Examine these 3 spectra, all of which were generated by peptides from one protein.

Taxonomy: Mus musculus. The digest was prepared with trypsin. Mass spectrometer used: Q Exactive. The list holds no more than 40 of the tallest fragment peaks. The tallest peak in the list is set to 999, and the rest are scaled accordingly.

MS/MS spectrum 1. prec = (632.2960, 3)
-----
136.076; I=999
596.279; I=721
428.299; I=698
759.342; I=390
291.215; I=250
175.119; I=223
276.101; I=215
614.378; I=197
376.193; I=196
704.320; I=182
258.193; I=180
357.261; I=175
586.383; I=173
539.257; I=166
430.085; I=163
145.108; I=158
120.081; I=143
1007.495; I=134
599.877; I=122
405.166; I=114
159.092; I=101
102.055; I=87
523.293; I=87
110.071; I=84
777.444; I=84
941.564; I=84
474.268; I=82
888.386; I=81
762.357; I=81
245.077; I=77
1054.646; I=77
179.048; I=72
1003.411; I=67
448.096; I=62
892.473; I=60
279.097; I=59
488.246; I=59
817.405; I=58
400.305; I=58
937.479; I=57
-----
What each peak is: imm E at 102.055, imm Y at 136.076, tag ion at 145.108, imm W at 159.092, y1+ at 175.119, internal N(+0.98)E at 245.077, b1+ at 258.193, internal YD at 279.097, b2+ at 357.261, y3+ at 376.193, a3+ at 400.305, b3+ at 428.299, y4+ at 539.257, a4+ at 586.383, y5+ at 596.279, b4+ at 614.378, y6+ at 759.342, b5+ at 777.444, y7+ at 888.386, b6+ at 892.473, y8+ at 1003.411, b7+ at 1007.495
ID: (+144.10)-LVAWYDN(+0.98)EYGYSNR
Match probability: 0.99

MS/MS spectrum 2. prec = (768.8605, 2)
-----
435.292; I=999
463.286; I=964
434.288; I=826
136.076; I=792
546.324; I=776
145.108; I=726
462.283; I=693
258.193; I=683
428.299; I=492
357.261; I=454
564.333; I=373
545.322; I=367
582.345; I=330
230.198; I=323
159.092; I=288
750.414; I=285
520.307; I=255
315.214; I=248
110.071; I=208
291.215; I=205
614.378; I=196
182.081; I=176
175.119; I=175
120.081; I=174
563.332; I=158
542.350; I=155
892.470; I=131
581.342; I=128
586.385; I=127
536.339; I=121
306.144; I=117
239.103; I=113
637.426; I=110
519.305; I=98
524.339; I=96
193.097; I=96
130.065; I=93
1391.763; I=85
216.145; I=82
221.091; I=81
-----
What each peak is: imm Y at 136.076, tag ion at 145.108, imm W at 159.092, y1+ at 182.081, y2-H2O+ at 221.091, a1+ at 230.198, y2+ at 239.103, b1+ at 258.193, b2+ at 357.261, b3+ at 428.299, a4+ at 586.385, b4+ at 614.378, b6+ at 892.470
ID: (+144.10)-LVAWYDNEYGY
Match probability: 0.99

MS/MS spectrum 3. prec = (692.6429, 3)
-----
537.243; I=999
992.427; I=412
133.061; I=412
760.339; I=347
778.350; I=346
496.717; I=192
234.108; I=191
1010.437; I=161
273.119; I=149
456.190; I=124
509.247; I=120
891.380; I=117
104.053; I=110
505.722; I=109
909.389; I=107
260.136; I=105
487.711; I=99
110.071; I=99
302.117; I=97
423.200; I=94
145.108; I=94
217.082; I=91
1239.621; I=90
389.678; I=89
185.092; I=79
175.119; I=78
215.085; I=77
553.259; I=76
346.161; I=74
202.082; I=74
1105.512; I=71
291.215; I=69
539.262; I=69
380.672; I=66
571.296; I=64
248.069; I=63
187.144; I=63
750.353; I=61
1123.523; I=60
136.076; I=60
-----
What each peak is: imm M at 104.053, y1+ at 133.061, imm Y at 136.076, tag ion at 145.108, internal SN at 202.082, y2-NH3+ at 217.082, y2+ at 234.108, internal SC(+57.02) at 248.069, b1+ at 260.136, internal SNA at 273.119, b2+ at 423.200, a3+ at 509.247, b3+ at 537.243, a6+ at 750.353, b6-H2O+ at 760.339, b6+ at 778.350, b7-H2O+ at 891.380, b7+ at 909.389, b8-H2O+ at 992.427, b8+ at 1010.437, b9-H2O+ at 1105.512, b9+ at 1123.523
ID: (+144.10)-DYNPGSMTIVSNASC(+57.02)TTN
Match probability: 0.99

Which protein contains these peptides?
Glyceraldehyde-3-phosphate dehydrogenase, testis-specific (Gapdhs, Q64467).

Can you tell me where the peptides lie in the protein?
DYNPGSMTIVSNASCTTN (242-259), LVAWYDNEYGY (414-424), LVAWYDNEYGYSNR (414-427).

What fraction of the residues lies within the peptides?
A total of 32 of 440 residues (7%).